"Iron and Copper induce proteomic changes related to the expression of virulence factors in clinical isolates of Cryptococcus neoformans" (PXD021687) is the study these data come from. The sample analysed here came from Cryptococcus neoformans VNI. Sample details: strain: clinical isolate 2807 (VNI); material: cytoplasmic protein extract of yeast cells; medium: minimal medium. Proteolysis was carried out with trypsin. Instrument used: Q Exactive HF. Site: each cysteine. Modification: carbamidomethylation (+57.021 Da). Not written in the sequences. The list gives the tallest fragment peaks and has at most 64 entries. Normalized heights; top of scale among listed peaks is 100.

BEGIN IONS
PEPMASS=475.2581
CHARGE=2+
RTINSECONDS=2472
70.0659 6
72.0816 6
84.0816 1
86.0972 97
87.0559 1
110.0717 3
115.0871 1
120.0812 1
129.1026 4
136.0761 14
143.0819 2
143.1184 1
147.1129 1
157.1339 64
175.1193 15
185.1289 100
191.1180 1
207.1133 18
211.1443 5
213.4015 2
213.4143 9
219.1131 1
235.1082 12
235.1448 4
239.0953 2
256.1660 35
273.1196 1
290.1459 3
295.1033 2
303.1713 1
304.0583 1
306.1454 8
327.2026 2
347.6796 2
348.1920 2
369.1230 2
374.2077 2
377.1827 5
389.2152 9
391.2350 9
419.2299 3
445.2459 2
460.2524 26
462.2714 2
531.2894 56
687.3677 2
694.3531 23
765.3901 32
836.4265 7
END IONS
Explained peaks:
y1 +R	175.12
y2 +D	290.15
y3 +V	389.22
y4 +A	460.25
y5 +A	531.29
y6 +Y	694.35
y6²⁺	347.68
y7 +A	765.39
y8 +A	836.43
b2 +LA	185.13
b3 +A	256.17
b4 +Y	419.23
y2-NH3	273.12
a2	157.13
a4	391.24
int(AA-CO)	115.09
int(AA)	143.08
int(AY-CO)	207.11
int(AY)	235.11
int(AAY)	306.15
int(AAYA)	377.18
immonium V	72.08
immonium L/I	86.10
immonium Y	136.08
Top candidate: LAAYAAVDR [99%]
PTMs: none
Formula: C42H68N12O13
Error: -1.3 ppm
Share of listed intensity explained: 90%
Cleavages seen: 8 of 8
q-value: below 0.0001
Protein: Ribose-5-phosphate isomerase (CNAG_01395, J9VJV4)
Order not shown by the fragments: none